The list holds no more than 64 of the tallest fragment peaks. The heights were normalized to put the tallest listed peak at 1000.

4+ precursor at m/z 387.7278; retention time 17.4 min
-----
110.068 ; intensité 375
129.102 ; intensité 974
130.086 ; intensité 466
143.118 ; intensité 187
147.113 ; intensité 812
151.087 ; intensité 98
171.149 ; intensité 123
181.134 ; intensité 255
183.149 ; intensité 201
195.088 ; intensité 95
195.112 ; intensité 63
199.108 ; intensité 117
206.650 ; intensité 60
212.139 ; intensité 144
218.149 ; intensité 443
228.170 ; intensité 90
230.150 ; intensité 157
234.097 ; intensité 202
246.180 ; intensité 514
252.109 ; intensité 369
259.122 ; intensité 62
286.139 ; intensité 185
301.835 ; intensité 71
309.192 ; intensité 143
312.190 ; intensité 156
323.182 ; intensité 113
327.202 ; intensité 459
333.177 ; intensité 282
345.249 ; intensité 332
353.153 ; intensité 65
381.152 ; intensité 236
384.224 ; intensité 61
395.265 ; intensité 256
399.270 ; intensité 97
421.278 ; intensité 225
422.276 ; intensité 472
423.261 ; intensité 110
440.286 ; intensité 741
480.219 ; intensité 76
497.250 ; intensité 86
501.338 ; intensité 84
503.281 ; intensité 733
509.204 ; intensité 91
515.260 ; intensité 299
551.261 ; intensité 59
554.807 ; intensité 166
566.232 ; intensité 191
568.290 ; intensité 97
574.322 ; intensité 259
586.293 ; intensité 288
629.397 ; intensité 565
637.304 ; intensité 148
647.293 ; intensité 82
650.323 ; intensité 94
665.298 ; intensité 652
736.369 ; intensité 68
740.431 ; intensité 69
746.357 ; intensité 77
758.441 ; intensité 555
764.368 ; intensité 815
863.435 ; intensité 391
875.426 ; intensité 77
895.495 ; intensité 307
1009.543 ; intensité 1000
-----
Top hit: KTPLVGGHEGAGVVVK
Estimated confidence: 99%
Alternatives: nothing close
Modifications: none
Elemental formula: C69H118N20O20
Calculated monoisotopic mass: 1546.8831 Da
Error: -0.7 ppm
Bond coverage: 11 of 15
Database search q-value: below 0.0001
Protein's organism: Sordaria macrospora
Precursor neutral mass: 1546.882 Da
Residues the ladder does not order: K1-T2, G10-A11, G12-V13
Peak annotations: y1-H2O 129.102, y1-NH3 130.086, y1 147.113, int. GH 195.088, int. TP 199.108, b2-H2O 212.139, y2-H2O 228.170, b2 230.150, y2 246.180, int. GGH 252.109, b3-H2O 309.192, int. TPL 312.190, b3 327.202, y3 345.249, int. GGHE 381.152, b4-H2O 422.276, b4-NH3 423.261, b4 440.286, y5 501.338, y12 2+ 554.807, y7 629.397, y8-H2O 740.431, y8 758.441, y9 895.495, y11 1009.543
Probable second peptide in the scan: KAWEAAGIDAK (3+, m/z 387.21): y2 218.149, y3 333.177, y5 503.281, b4 515.260, y6 574.322, b5 586.293

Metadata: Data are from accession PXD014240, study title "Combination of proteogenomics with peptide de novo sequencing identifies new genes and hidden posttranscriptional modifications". The sample was prepared from Sordaria macrospora. The sample: strain: R19027 (wild type); genotype: wild type; genome: PRJNA391581; material: mycelium; time: 7 days; medium: BMM liquid medium; method: trypsin digestion, pH 8. The digesting enzyme was trypsin.